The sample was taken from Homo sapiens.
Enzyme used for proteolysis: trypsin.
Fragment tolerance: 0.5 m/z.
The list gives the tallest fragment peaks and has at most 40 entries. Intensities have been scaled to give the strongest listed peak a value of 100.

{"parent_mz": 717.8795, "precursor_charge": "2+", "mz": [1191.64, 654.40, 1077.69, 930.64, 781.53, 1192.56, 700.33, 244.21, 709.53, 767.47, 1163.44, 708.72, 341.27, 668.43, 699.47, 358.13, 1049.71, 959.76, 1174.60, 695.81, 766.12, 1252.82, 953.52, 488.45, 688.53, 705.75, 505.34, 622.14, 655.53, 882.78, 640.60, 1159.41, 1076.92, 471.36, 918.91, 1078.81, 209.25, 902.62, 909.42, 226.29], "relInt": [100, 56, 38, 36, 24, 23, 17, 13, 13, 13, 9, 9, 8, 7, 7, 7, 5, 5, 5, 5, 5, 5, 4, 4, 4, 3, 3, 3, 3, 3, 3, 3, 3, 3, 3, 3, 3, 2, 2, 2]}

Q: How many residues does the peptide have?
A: Residues: 11.

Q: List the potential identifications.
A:
#1 (+26.02)-RLWGDIYFNPK [0.90]

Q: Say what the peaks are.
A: 226.29 = y2-H2O | 244.21 = y2 | 341.27 = y3-NH3 | 358.13 = y3 | 488.45 = y4-NH3 | 505.34 = y4 | 654.40 = b5 | 655.53 = b5 iso1 | 668.43 = y5 | 708.72 = precursor-H2O++ | 767.47 = b6 | 781.53 = y6 | 902.62 = a7 | 930.64 = b7 | 953.52 = y8 | 1049.71 = a8 | 1077.69 = b8 | 1078.81 = b8 iso1 | 1174.60 = b9-NH3 | 1191.64 = b9 | 1192.56 = b9 iso1 | 1252.82 = y10

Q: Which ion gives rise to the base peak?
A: The peak at m/z 1191.64 belongs to b9, i.e. the first 9 residues (RLWGDIYFN), charge 1+.

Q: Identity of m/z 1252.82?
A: What appears at m/z 1252.82 is y10, namely the last 10 residues (LWGDIYFNPK), charge 1+.

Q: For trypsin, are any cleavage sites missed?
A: The count is 1, after R1.

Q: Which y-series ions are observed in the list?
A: y2, y3, y4, y5, y6, y8 and y10.